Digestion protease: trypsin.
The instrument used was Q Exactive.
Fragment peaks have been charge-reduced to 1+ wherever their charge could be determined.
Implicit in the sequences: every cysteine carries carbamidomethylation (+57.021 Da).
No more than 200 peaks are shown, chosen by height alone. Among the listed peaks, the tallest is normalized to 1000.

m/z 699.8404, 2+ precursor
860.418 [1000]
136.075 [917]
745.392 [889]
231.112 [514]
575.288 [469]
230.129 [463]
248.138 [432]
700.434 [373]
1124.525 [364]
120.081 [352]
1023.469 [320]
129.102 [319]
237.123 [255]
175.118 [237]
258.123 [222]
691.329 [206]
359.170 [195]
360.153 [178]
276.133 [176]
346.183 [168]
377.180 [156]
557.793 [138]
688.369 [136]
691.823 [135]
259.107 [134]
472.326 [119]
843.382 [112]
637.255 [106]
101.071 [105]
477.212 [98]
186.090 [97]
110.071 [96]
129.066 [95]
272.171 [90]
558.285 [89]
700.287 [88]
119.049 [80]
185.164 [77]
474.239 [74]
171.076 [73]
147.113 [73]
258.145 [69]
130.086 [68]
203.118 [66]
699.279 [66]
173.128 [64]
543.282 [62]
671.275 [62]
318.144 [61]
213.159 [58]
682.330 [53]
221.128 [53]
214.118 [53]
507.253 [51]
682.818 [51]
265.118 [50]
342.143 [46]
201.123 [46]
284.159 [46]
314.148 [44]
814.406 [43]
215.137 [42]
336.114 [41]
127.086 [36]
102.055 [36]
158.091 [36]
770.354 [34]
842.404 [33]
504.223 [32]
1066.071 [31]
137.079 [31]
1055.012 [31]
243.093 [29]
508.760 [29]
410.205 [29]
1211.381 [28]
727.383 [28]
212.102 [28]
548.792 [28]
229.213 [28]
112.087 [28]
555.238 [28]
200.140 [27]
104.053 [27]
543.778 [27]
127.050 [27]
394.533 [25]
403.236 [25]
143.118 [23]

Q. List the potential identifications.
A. QFTYNGITQGNR 99%

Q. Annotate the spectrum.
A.
a1	101.071
immonium R-NH3	112.087
immonium F	120.081
immonium Y	136.075
immonium Y 13C	137.079
y1-NH3	158.091
y1	175.118
int IT	215.137
int TY-CO	237.123
a2	248.138
b2-H2O	258.123
b2-NH3	259.107
int TY	265.118
b2	276.133
y3	346.183
b3-H2O	359.170
b3-NH3	360.153
b3	377.180
y4	474.239
y5	575.288
b5-NH3	637.255
y6	688.369
parent-NH3 2+	691.329
y7-H2O	727.383
y7	745.392
y8-NH3	842.404

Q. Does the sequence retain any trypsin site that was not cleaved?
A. It has none.

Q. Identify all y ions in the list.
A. y1, y3, y4, y5, y6 and y7.